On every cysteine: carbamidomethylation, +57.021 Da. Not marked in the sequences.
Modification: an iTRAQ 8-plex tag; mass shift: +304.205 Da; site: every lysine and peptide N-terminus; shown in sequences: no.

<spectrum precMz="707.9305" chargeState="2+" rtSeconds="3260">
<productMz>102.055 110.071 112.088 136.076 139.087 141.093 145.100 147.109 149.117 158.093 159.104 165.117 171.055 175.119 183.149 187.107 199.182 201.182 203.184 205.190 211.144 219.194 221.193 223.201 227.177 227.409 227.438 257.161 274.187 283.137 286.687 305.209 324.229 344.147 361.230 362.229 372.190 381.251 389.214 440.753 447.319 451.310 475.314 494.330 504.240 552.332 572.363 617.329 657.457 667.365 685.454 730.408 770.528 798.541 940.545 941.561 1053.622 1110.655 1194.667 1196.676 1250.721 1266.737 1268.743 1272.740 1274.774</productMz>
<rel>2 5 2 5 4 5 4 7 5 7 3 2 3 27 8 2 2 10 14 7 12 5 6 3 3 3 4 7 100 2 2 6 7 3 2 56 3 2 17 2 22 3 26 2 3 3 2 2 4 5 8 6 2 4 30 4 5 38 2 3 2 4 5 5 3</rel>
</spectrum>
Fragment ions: immonium R-NH3 = 112.088, y1-NH3 = 158.093, y1 = 175.119, internal-LP-CO = 183.149, internal-LP = 211.144, y2-NH3 = 257.161, y2 = 274.187, internal-LPI = 324.229, internal-LDD = 344.147, b1 = 362.229, y3-NH3 = 372.190, y3 = 389.214, a2 = 447.319, b2 = 475.314, y4 = 504.240, b3 = 572.363, y5 = 617.329, a4 = 657.457, internal-PILLDD = 667.365, b4 = 685.454, y6 = 730.408, b5 = 798.541, y8 = 940.545, y9 = 1053.622
Candidate sequences:
* GLPILLDDVR	0.99
PTMs: only the fixed ones; Molecular formula: C57[13C]7H111N16[15N]O18; Calculated monoisotopic mass: 1413.8498 Da; Mass error: -2.4 ppm; Explained intensity: 65%; Bonds covered: 9 of 9; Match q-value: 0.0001; Order not fixed by the main ion series: none

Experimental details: Organism: Capra hircus. The sample: strain: Anhui white goat; material: ovary; itraq mix: prepubertal and pubertal ovaries. Digest: trypsin. Source instrument: Q Exactive HF.